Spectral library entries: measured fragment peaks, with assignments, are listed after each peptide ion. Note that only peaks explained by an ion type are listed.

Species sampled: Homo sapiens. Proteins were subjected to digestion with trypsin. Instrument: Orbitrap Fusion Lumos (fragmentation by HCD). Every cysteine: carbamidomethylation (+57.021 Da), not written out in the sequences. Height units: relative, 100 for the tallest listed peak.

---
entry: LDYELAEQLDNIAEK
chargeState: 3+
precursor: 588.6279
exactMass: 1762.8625
mz_array: [129.102, 130.086, 136.076, 147.113, 173.092, 185.129, 200.140, 201.087, 201.123, 211.108, 228.134, 229.119, 230.077, 240.098, 242.150, 251.103, 258.109, 258.145, 265.118, 276.155, 279.098, 293.113, 314.171, 343.162, 347.193, 392.182, 406.197, 408.140, 414.199, 456.743, 460.277, 493.230, 521.225, 574.320, 606.317, 634.308, 689.347, 705.347, 802.432, 834.391, 913.467, 930.491, 1059.536, 1130.569]
intensity_array: [13, 10, 37, 18, 8, 8, 13, 17, 16, 9, 9, 18, 12, 15, 8, 11, 7, 11, 10, 14, 10, 29, 9, 20, 41, 14, 19, 27, 8, 17, 13, 8, 43, 29, 8, 22, 100, 22, 75, 9, 25, 18, 10, 8]
assignment: ["y1-18", "y1-17", "immonium Y", "y1", "AE-28 internal", "LA internal", "NI-28 internal", "AE internal", "a2", "b2-18", "NI internal", "b2", "DN internal", "EQ-18 internal", "QL internal", "DY-28 internal", "EQ internal", "y2-18", "YE-28 internal", "y2", "DY internal", "YE internal", "ELA internal", "LDN internal", "y3", "b3", "YEL internal", "DYE internal", "DNIA internal", "y8-18^2", "y4", "a4", "b4", "y5", "a5", "b5", "y6", "b6", "y7", "b7", "y8-17", "y8", "y9", "y10"]
Conf.: near certain, 99%

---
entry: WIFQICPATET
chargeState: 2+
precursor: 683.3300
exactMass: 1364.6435
mz_array: [120.066, 120.081, 133.043, 159.092, 231.098, 252.134, 270.145, 272.176, 300.171, 329.128, 332.145, 350.156, 389.219, 399.187, 430.176, 447.239, 500.236, 518.246, 549.250, 575.299, 660.267, 660.390, 678.278, 688.386, 848.414]
intensity_array: [21, 15, 10, 17, 95, 38, 20, 100, 52, 24, 19, 10, 32, 22, 14, 13, 33, 39, 12, 35, 15, 9, 23, 28, 25]
assignment: ["y1", "immonium F", "immonium C(cam)", "immonium W", "y2-18", "PAT-18 internal", "PAT internal", "a2", "b2", "CPA internal", "y3-18", "y3", "IFQ internal", "PATE internal", "CPAT internal", "b3", "y5-18", "y5", "FQIC internal", "b4", "y6-18", "a5", "y6", "b5", "b6"]
Conf.: near certain, 99%

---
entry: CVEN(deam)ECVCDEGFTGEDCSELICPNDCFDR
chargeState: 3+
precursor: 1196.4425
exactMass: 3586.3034
mz_array: [120.081, 133.043, 175.119, 217.082, 232.112, 260.106, 276.065, 302.099, 330.166, 359.102, 377.112, 389.149, 403.146, 405.108, 437.215, 462.131, 462.186, 487.161, 490.197, 504.177, 533.199, 535.162, 542.203, 597.245, 605.225, 615.211, 633.219, 712.272, 749.252, 775.244, 793.250, 809.287, 826.315, 864.324, 874.313, 892.323, 906.342, 923.369, 1052.353, 1065.385, 1066.375, 1083.399, 1167.371, 1296.419, 1309.568, 1353.440, 1438.611, 1500.505, 1525.651]
intensity_array: [6, 7, 20, 3, 13, 10, 6, 3, 3, 3, 5, 9, 4, 7, 4, 5, 7, 3, 3, 5, 4, 3, 9, 25, 5, 3, 8, 10, 3, 3, 5, 3, 7, 3, 3, 11, 6, 81, 3, 6, 12, 100, 4, 3, 12, 3, 3, 3, 3]
assignment: ["immonium F", "a1", "y1", "SE internal", "a2", "b2", "CD internal", "DEG internal", "SEL internal", "CSE-18 internal", "CSE internal", "b3", "TGED internal", "N(deam)EC internal", "y3", "CDEG internal", "y7^2", "CPND internal", "CSEL internal", "b4", "y8-18^2", "CVCD internal", "y8^2", "y4", "a5", "b5-18", "b5", "y5", "PNDCFD internal", "b6-18", "b6", "y6-17", "y6", "a7", "b7-18", "b7", "y7-17", "y7", "b8", "y8-18", "y8-17", "y8", "b9", "b10", "y10", "b11", "y11", "b12", "y12"]
Conf.: near certain, 99%